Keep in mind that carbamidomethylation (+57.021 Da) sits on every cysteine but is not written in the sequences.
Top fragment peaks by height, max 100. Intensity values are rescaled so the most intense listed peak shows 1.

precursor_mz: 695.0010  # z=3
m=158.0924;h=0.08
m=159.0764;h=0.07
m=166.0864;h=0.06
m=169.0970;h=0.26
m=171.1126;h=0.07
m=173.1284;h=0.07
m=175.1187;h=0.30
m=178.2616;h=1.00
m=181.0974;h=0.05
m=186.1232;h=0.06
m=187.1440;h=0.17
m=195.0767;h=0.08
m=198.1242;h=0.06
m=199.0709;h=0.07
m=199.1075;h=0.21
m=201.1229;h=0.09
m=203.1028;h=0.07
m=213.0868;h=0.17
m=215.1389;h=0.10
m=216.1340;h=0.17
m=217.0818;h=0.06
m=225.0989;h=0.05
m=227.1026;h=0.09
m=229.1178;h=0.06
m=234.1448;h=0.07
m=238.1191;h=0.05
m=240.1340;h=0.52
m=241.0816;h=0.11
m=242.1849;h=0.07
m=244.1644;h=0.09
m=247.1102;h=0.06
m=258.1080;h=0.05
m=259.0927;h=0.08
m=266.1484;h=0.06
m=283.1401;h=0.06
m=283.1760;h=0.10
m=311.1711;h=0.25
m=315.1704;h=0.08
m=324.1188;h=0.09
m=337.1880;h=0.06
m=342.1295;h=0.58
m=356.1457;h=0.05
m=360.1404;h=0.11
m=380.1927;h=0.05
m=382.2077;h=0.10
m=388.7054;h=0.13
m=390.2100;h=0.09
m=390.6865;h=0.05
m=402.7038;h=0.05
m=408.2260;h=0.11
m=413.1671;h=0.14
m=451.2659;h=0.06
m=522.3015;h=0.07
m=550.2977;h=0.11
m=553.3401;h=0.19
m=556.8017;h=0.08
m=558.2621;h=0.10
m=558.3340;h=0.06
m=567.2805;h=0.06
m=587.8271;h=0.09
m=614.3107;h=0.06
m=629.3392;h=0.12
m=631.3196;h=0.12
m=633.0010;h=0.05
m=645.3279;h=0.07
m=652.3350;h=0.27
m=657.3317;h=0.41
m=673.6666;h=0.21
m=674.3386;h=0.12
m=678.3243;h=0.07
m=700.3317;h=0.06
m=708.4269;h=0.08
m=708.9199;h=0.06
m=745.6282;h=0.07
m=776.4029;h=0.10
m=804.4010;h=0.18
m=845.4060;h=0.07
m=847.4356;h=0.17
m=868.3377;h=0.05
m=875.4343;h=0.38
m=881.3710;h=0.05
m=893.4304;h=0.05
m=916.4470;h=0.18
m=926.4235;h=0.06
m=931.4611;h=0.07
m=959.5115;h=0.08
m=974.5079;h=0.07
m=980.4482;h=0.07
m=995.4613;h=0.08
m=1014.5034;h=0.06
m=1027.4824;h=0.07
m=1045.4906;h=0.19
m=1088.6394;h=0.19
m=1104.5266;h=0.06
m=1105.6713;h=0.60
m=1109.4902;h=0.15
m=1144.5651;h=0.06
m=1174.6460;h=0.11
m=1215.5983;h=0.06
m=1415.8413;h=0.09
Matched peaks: {"234.1448": "y2", "390.6865": "y6^2", "980.4482": "y8", "1109.4902": "y9", "558.2621": "b5", "657.3317": "b6", "804.4010": "b7", "402.7038": "b7^2", "875.4343": "b8", "974.5079": "b9", "216.1340": "y2-18", "845.4060": "y7-64", "916.4470": "y8-64", "1045.4906": "y9-64", "1144.5651": "y10-64", "1215.5983": "y11-64", "213.0868": "b2-18", "700.3317": "b13-18^2", "203.1028": "a2", "629.3392": "a6", "776.4029": "a7", "673.6666": "prec-64^3"}
Putative peptide: TERGNVFAVEAENREM[Oxidation]SK
Match probability: 90%
PTMs: oxidation on M16
Backbone bonds with an ion: 8 of 17
Protein's organism: Homo sapiens

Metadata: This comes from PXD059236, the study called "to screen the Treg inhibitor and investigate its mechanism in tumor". Material from Homo sapiens was analysed. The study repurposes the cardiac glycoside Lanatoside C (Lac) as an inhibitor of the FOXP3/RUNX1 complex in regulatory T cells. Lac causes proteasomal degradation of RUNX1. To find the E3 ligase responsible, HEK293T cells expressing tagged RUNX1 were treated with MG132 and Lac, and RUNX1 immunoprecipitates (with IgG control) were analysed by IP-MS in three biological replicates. Experimental condition: strain: HEK293T expressing RUNX1-Clu-Myc; genotype: overexpression of RUNX1-Clu-Myc; treatment: MG132 then Lanatoside C; dose: MG132 5 µM; time: MG132 1 h, then Lanatoside C 6 h. Enzymatic digestion was performed using trypsin. The mass spectrometer used was Orbitrap Fusion Lumos, with HCD as the fragmentation method.